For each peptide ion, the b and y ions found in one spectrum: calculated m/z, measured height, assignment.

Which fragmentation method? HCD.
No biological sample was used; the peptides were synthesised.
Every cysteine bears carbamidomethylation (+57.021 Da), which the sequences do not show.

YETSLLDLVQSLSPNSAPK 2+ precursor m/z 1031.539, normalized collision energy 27
147.113 3 y_1
244.166 53 y_2
293.113 20 b_2
315.203 11 y_3
394.161 16 b_3
402.235 4 y_4
481.193 6 b_4
516.278 4 y_5
594.277 24 b_5
613.330 81 y_6
700.362 93 y_7
707.361 13 b_6
813.446 30 y_8
822.388 22 b_7
900.479 70 y_9
935.472 19 b_8
1028.537 100 y_10
1034.540 23 b_9
1127.605 70 y_11
1162.599 6 b_10
1240.690 28 y_12
1355.717 68 y_13
1468.801 46 y_14
1581.885 6 y_15

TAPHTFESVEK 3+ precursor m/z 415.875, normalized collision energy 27
147.113 16 y_1
173.092 30 b_2
276.155 3 y_2
375.224 2 y_3
407.204 12 b_4
462.256 8 y_4
488.740 35 y_8^2+
537.267 100 y_9^2+
572.785 11 y_10^2+
591.298 6 y_5
738.367 5 y_6
839.415 20 y_7
976.473 2 y_8

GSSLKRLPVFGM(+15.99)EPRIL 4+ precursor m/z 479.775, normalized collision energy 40
132.102 13 y_1
145.061 6 b_2
232.093 2 b_3
237.140 11 b_5^2+
245.186 3 y_2
249.674 7 y_4^2+
315.190 3 b_6^2+
345.177 1 b_4
371.732 4 b_7^2+
401.287 9 y_3
420.259 2 b_8^2+
469.793 10 b_9^2+
498.340 100 y_4
543.327 3 b_10^2+
557.971 1 b_15^3+
562.336 2 y_14^3+
571.838 9 b_11^2+
627.382 7 y_5
629.373 4 b_6
742.457 4 b_7
938.578 2 b_9
1142.668 2 b_11

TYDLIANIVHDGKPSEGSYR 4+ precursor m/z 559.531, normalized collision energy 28
175.119 4 y_1
265.118 27 b_2
380.145 33 b_3
398.185 18 y_7^2+
411.527 3 y_11^3+
482.236 5 y_4
482.244 5 y_13^3+
490.743 5 y_9^2+
493.229 5 b_4
520.258 9 y_14^3+
543.938 42 y_15^3+
548.257 5 y_10^2+
581.632 57 y_16^3+
616.786 23 y_11^2+
619.327 24 y_17^3+
657.669 100 y_18^3+
666.321 29 y_12^2+
712.024 9 y_19^3+
722.863 8 y_13^2+
769.404 5 b_14^2+
779.884 17 y_14^2+
795.363 21 y_7
815.403 58 y_15^2+
871.945 21 y_16^2+
877.441 3 b_16^2+

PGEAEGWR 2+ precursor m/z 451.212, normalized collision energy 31
155.081 23 b_2
175.119 15 y_1
284.124 20 b_3
355.161 8 b_4
418.220 23 y_3
547.262 17 y_4
618.299 38 y_5
747.342 30 y_6
804.363 100 y_7

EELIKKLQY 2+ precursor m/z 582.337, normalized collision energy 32
182.081 26 y_1
259.092 100 b_2
310.140 14 y_2
371.229 4 b_6^2+
372.177 45 b_3
396.753 8 y_6^2+
423.224 5 y_3
453.295 48 y_7^2+
485.261 7 b_4
491.800 29 b_8^2+
517.816 19 y_8^2+
551.319 47 y_4
679.414 98 y_5
741.451 7 b_6
792.498 52 y_6
854.535 12 b_7
905.582 28 y_7
982.593 5 b_8

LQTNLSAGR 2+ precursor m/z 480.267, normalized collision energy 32
175.119 5 y_1
232.140 7 y_2
242.150 22 b_2
303.178 9 y_3
343.198 2 b_3
390.210 26 y_4
423.725 2 y_8^2+
457.241 1 b_4
503.294 11 y_5
570.325 1 b_5
617.337 19 y_6
718.384 100 y_7
846.443 7 y_8

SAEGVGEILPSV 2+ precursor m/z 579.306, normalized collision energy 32
118.086 6 y_1
159.076 12 b_2
205.118 15 y_2
302.171 100 y_3
345.140 7 b_4
415.255 7 y_4
444.209 7 b_5
630.273 14 b_7
743.357 10 b_8
856.441 4 b_9

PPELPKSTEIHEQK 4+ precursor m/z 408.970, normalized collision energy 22
147.113 3 y_1
195.113 1 b_2
271.140 7 y_4^2+
275.171 5 y_2
324.155 3 b_3
324.498 1 y_8^3+
327.682 26 y_5^2+
331.697 2 b_6^2+
375.213 1 b_7^2+
392.203 1 y_6^2+
399.547 3 y_10^3+
404.214 6 y_3
410.556 8 b_11^3+
425.737 1 b_8^2+
437.239 16 b_4
437.242 16 y_11^3+
442.727 3 y_7^2+
453.570 17 b_12^3+
480.256 2 y_12^3+
486.243 18 y_8^2+
490.258 15 b_9^2+
496.256 8 b_13^3+
512.607 100 y_13^3+
534.292 4 b_5
541.273 7 y_4
546.800 4 b_10^2+
550.291 3 y_9^2+
598.817 5 y_10^2+
615.330 3 b_11^2+
654.357 2 y_5
655.359 5 y_11^2+
662.387 2 b_6
679.851 1 b_12^2+
719.880 2 y_12^2+
783.400 1 y_6

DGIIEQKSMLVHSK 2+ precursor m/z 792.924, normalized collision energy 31
147.113 4 y_1
173.056 3 b_2
234.145 32 y_2
286.140 100 b_3
371.204 66 y_3
399.224 21 b_4
470.272 20 y_4
528.266 15 b_5
529.295 6 y_9^2+
558.292 3 b_10^2+
583.356 10 y_5
593.816 14 y_10^2+
650.358 43 y_11^2+
656.325 8 b_6
676.356 17 b_12^2+
714.397 11 y_6
719.872 20 b_13^2+
735.411 33 y_13^2+
784.420 62 b_7
801.429 51 y_7
871.452 7 b_8
929.524 41 y_8
1002.492 10 b_9
1057.582 28 y_9
1115.577 11 b_10
1186.625 58 y_10
1214.645 23 b_11
1299.709 25 y_11
1351.704 6 b_12

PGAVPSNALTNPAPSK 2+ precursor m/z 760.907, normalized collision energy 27
147.113 2 y_1
155.081 7 b_2
226.119 58 b_3
234.145 2 y_2
325.187 75 b_4
331.198 29 y_3
422.240 3 b_5
499.287 10 y_5
598.817 14 y_12^2+
613.330 4 y_6
623.315 1 b_7
648.351 4 y_13^2+
694.352 2 b_8
712.381 1 y_15^2+
714.378 5 y_7
807.436 1 b_9
827.462 4 y_8
898.499 3 y_9
908.484 2 b_10
1012.542 2 y_10
1022.527 5 b_11
1099.574 5 y_11
1190.616 7 b_13
1196.627 100 y_12
1295.695 2 y_13
1366.733 1 y_14
1423.754 1 y_15

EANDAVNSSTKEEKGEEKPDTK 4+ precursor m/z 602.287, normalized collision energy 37
147.113 16 y_1
201.087 2 b_2
248.160 100 y_2
363.187 3 y_3
452.225 6 y_8^2+
460.240 59 y_4
516.272 6 y_9^2+
580.793 6 y_10^2+
588.335 12 y_5
645.315 5 y_11^2+
709.362 7 y_12^2+
717.378 9 y_6
759.886 10 y_13^2+
803.402 24 y_14^2+
846.420 7 y_7
903.442 30 y_8
1031.537 7 y_9
1160.579 5 y_10
1289.622 8 y_11

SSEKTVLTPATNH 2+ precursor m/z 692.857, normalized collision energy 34
156.077 63 y_1
175.071 7 b_2
270.120 31 y_2
304.114 6 b_3
371.167 26 y_3
423.732 1 b_8^2+
432.209 13 b_4
442.204 9 y_4
472.258 1 b_9^2+
533.257 27 b_5
539.257 100 y_5
541.304 7 y_10^2+
605.825 1 y_11^2+
615.322 2 b_12^2+
632.325 12 b_6
640.305 32 y_6
649.341 2 y_12^2+
745.409 7 b_7
753.389 18 y_7
846.457 9 b_8
852.457 14 y_8
953.505 19 y_9
1014.547 2 b_10
1081.600 2 y_10
1115.594 1 b_11
1210.643 1 y_11
1229.637 2 b_12